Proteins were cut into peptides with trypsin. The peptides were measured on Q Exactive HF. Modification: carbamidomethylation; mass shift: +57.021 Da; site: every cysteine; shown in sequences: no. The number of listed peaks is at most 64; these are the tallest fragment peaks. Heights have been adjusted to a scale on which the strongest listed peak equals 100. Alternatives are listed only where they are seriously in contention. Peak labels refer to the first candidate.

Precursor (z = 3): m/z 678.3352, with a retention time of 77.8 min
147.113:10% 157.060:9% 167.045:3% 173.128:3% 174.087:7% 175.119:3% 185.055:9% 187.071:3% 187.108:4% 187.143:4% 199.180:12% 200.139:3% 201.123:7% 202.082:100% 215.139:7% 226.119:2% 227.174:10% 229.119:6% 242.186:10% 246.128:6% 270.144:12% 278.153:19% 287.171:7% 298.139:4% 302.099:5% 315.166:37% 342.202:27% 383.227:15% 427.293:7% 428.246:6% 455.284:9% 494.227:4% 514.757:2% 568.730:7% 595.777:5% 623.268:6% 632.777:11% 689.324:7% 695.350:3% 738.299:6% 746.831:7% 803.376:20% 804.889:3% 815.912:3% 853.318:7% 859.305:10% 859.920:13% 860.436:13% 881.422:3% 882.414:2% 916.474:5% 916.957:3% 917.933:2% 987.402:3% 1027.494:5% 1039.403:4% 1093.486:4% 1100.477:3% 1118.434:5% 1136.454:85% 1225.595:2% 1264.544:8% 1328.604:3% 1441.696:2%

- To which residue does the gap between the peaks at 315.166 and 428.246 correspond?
  Gap 113.080: leucine or isoleucine (L/I), residue mass 113.084.

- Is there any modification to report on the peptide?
  Nope.

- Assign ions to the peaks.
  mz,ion
147.113,y1
278.153,y2
494.227,y4
623.268,y5
738.299,y6
853.318,y7
1039.403,y8
1136.454,y9
568.730,y9++
1264.544,y10
632.777,y10++
689.324,y11++
746.831,y12++
803.376,y13++
859.920,y14++
202.082,b2
315.166,b3
428.246,b4
1118.434,y9-H2O
185.055,b2-NH3
298.139,b3-NH3
174.087,a2
287.171,a3
199.180,int. II-CO
201.123,int. LD-CO
227.174,int. II
229.119,int. LD
242.186,int. IK
342.202,int. ILD
455.284,int. IILD

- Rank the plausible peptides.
  SNIILDIKPWDDETDMK, 0.99

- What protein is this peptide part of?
  Elongation factor 1-delta (100117276, A0A7M7LIX1), residues 342 to 358.

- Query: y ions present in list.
  y1, y2, y4, y5, y6, y7, y8, y9, y10, y11, y12, y13 and y14.

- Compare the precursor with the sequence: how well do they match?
  That is an error of +0.7 ppm, since the calculated m/z is 678.3347.